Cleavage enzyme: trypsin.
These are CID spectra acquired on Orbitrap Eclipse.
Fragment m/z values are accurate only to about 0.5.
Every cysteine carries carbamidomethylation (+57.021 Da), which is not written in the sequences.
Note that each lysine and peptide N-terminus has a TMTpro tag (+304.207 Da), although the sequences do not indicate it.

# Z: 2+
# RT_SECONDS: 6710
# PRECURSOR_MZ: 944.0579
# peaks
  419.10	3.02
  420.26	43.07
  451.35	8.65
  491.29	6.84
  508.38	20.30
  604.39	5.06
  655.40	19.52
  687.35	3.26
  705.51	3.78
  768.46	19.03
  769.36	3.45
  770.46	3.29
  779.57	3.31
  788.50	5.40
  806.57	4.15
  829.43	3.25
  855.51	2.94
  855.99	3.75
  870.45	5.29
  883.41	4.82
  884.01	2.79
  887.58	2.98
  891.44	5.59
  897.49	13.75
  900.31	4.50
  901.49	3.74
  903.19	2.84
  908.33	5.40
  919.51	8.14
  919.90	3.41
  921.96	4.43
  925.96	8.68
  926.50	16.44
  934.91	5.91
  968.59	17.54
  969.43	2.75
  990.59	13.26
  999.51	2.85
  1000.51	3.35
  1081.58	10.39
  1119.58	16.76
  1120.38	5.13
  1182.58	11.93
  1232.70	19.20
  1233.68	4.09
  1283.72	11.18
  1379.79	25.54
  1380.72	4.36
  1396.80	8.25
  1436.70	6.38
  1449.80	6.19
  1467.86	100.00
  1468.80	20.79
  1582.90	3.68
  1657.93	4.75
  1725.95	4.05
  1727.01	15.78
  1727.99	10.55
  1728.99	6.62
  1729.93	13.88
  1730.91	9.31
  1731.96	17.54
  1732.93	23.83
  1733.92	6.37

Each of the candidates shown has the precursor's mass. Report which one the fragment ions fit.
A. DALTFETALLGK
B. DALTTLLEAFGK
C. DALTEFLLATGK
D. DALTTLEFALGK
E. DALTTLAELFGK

Candidate E.

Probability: 99%
Explained peaks: 1467.86 [y11], 420.26 [b1], 1379.79 [b10], 1468.80 [y11 isotope], 508.38 [y2], 655.40 [y3], 1232.70 [b9], 768.46 [y4], 968.59 [y6], 1119.58 [b8], 897.49 [y5], 990.59 [b7], 1182.58 [y8], 1283.72 [y9], 1081.58 [y7], 451.35 [y1], 1396.80 [y10], 919.51 [b6], 1436.70 [b11], 1449.80 [y11-H2O], 891.44 [a6], 788.50 [b5-H2O], 604.39 [b3], 1380.72 [b10 isotope], 806.57 [b5], 1233.68 [b9 isotope], 705.51 [b4], 769.36 [y4 isotope], 687.35 [b4-H2O], 969.43 [y6 isotope]